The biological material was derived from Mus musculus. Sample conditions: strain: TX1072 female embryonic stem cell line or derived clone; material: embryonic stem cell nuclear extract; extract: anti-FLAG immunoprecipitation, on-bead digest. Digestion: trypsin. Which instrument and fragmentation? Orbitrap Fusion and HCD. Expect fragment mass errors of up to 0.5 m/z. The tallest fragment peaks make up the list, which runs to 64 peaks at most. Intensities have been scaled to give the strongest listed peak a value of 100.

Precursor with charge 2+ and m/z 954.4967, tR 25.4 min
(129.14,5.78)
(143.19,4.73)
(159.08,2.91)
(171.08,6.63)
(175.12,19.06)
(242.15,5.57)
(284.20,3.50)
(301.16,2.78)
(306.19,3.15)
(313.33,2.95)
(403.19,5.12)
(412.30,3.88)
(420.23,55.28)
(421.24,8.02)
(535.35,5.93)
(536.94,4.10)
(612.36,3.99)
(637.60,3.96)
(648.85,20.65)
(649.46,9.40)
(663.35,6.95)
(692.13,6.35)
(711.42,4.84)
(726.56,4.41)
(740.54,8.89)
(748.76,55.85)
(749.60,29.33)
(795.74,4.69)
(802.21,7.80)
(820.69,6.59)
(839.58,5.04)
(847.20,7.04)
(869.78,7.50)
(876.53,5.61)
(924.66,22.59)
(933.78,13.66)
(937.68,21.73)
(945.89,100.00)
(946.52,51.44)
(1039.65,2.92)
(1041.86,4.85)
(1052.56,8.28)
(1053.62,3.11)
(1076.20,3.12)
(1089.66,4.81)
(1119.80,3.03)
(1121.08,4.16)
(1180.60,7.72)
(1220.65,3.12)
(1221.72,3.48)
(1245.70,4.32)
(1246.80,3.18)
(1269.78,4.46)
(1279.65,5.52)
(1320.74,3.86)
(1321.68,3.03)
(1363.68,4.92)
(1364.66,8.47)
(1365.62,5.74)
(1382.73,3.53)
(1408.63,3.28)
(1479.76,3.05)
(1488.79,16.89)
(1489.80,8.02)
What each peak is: {"143.19": "a2", "171.08": "b2", "175.12": "y1", "284.20": "b3", "306.19": "y2", "403.19": "y3-NH3", "412.30": "b4", "420.23": "y3", "421.24": "y3 iso1", "612.36": "b6", "648.85": "y10++", "663.35": "y5", "711.42": "b7", "748.76": "y12++", "839.58": "b8", "945.89": "precursor-H2O++", "1052.56": "y8-NH3", "1053.62": "y8-NH3 iso1", "1089.66": "b10", "1180.60": "y9-NH3", "1245.70": "b11", "1246.80": "b11 iso1", "1279.65": "y10-NH3", "1408.63": "y11-NH3", "1479.76": "y12-NH3", "1488.79": "b13", "1489.80": "b13 iso1"}
Ranking: {"AVLQAEVQHLRQDNMR": "confident"}
Modified residues: none; Molecular formula: C79H134N28O25S; Bond coverage: 11 of 15; From protein: Signal-induced proliferation-associated 1-like protein 2 (Sipa1l2, Q80TE4); Position in protein: 1680-1695; Protein's organism: Mus musculus; Precursor neutral mass: 1906.979 Da; Stretches of unproven order: A1-V2, A5-E6, H9-L10, Q12-D13